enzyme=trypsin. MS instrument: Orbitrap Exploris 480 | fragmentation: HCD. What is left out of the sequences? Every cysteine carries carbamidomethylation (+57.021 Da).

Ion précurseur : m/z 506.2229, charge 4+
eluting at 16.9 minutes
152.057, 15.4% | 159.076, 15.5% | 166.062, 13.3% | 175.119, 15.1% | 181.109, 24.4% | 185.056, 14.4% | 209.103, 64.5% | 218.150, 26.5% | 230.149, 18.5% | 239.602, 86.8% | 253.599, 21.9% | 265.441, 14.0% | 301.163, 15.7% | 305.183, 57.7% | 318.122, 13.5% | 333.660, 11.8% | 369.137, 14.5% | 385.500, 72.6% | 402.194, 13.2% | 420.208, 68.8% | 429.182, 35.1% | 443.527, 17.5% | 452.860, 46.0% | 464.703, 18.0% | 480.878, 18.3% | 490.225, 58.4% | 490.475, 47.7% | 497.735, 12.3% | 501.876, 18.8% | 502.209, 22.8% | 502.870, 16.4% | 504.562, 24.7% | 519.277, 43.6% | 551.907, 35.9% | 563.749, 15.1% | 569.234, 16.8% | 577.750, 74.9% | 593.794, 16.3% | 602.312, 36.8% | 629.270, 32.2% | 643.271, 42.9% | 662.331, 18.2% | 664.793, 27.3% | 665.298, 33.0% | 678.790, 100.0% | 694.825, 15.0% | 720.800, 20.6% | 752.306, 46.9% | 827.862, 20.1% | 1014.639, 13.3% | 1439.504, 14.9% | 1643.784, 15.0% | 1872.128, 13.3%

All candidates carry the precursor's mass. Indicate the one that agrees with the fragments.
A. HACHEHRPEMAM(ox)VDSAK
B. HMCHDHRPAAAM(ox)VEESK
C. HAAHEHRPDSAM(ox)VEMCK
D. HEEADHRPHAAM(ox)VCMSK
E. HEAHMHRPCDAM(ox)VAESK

Answer: A, HACHEHRPEMAM(ox)VDSAK. Matching the b and y ions to the spectrum gives 18 for A, 0 for B, 4 for C, 0 for D and 1 for E.

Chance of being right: 99%
Assignments:
| m/z | ion |
|---|---|
| 159.08 | int. SA |
| 181.11 | a2 |
| 209.10 | b2 |
| 218.15 | y2 |
| 253.60 | b4^2 |
| 305.18 | y3 |
| 318.12 | b5^2 |
| 333.66 | y6^2 |
| 369.14 | b3 |
| 385.50 | b9^3 |
| 402.19 | y4-H2O |
| 420.21 | y4 |
| 429.18 | b10^3 |
| 452.86 | b11^3 |
| 464.70 | b7^2 |
| 490.23 | prec-CH4SO^4 |
| 490.48 | prec-CH4SO^4 M+1 |
| 501.88 | b12^3 |
| 502.21 | b12^3 M+1 |
| 519.28 | y5 |
| 569.23 | b9-NH3^2 |
| 577.75 | b9^2 |
| 602.31 | y6-CH4SO |
| 643.27 | b10^2 |
| 678.79 | b11^2 |
| 752.31 | b12^2 |